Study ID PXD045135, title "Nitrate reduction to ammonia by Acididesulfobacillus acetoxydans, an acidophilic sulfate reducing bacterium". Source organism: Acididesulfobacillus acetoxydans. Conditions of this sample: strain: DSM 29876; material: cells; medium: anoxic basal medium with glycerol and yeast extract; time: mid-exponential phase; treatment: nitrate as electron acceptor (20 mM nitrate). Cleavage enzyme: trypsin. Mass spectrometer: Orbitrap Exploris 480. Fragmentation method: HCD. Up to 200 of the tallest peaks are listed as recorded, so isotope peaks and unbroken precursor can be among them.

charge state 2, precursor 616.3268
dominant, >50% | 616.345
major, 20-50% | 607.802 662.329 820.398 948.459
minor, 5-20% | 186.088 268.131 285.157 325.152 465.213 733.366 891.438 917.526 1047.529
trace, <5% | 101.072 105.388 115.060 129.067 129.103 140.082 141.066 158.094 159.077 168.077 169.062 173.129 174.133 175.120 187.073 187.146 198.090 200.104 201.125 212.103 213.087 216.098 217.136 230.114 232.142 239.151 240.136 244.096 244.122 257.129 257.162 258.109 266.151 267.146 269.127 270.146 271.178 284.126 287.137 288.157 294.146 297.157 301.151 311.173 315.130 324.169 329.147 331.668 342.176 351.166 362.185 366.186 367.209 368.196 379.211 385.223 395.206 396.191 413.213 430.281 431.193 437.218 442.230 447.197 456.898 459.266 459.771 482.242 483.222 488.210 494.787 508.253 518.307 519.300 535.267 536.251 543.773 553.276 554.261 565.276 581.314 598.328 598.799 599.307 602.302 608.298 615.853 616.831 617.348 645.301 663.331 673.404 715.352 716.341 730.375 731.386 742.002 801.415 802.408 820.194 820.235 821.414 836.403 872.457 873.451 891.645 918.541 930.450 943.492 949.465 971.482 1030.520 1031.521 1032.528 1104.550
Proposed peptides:
  GEGAPFGAEIKR - 0.90
Modified residues: none
Theoretical neutral mass: 1230.6357 Da
Precursor mass error: +2.7 ppm
Intensity explained: 6%
Cleavages seen: 5 of 11
Taxon: Acididesulfobacillus acetoxydans
Measured neutral mass: 1230.639 Da
Residues the ladder does not order: G1-E2, P5-F6, G7-K11
What each peak is:
mz,ion
175.120,y(1)
673.404,y(6)
917.526,y(8)
459.266,y(8) 2+
494.787,y(9) 2+
187.073,b(2)
244.096,b(3)
315.130,b(4)
158.094,y(1)-NH3
169.062,b(2)-H2O
159.077,a(2)
216.098,a(3)
287.137,a(4)
459.771,y(8) 2+ isotope
Likely also present: QGVGASAPGEFGR [z=2] - b(2) 186.088, y(2) 232.142, b(3) 285.157, y(3) 379.211, y(4) 508.253, y(5) 565.276, y(6) 662.329, y(7) 733.366, y(8) 820.398, y(9) 891.438, y(10) 948.459, y(11) 1047.529, y(12) 1104.550